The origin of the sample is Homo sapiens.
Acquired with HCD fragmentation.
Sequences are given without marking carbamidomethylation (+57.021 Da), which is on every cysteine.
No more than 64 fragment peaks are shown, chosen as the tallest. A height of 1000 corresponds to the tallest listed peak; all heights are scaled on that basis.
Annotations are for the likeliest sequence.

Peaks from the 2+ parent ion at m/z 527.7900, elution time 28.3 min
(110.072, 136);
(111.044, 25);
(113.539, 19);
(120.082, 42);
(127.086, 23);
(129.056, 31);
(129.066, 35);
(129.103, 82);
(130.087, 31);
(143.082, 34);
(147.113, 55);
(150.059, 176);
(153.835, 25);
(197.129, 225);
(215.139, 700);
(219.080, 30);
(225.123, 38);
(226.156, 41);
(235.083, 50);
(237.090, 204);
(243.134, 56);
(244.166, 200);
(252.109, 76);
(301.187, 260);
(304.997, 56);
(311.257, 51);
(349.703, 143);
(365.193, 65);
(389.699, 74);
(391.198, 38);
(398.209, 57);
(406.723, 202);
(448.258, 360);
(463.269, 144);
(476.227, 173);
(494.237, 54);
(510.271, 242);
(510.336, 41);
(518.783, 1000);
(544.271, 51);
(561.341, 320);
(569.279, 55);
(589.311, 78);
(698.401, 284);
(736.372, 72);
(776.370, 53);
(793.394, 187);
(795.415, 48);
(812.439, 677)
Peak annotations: y1 (147.113), y2 (244.166), y3 (301.187), y4 (448.258), y5 (561.341), y6 (698.401), y6++ (349.703), y7 (812.439), y7++ (406.723), y8++ (463.269), b2 (243.134), b4 (494.237), y1-H2O (129.103), y1-NH3 (130.087), y2-H2O (226.156), y7-NH3 (795.415), y7-NH3++ (398.209), b2-H2O (225.123), b4-H2O (476.227), b5-H2O (589.311), b6-H2O (736.372), b7-H2O (793.394), a2 (215.139), precursor-H2O++ (518.783), int(NH) (252.109), int(INH) (365.193), immonium H (110.072), immonium F (120.082)
Best match: EINHLFGPK (almost certain)
Chemical formula: C49H75N13O13
Theoretical neutral mass: 1053.5607 Da
Error: +4.5 ppm
Explained intensity: 78%
Protein match: Aspartoacylase (ASPA, P45381)
Organism: Homo sapiens